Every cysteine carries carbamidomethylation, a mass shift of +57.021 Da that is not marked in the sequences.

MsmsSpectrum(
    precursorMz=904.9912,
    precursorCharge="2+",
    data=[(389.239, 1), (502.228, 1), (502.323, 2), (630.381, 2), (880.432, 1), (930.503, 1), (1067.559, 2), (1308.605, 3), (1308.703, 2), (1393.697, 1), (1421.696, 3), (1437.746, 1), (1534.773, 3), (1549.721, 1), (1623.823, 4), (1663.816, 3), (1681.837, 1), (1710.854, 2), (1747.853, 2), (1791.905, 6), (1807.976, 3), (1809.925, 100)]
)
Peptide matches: {"HLVVNIGTHCYLALAK": "60%", "anything else": "40%"}
Fragment annotation: nothing assigned

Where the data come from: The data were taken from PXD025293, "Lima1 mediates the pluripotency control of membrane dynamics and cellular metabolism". The sample derives from Mus musculus. Experimental condition: treatment: proximity-dependent biotinylation of Lima1 interactors; extract: anti-biotin antibody enrichment of biotinylated peptides. The protease here was trypsin. The mass spectrometer used for acquisition was timsTOF Pro. Where isotope peaks gave a fragment's charge, it was converted to its singly charged m/z.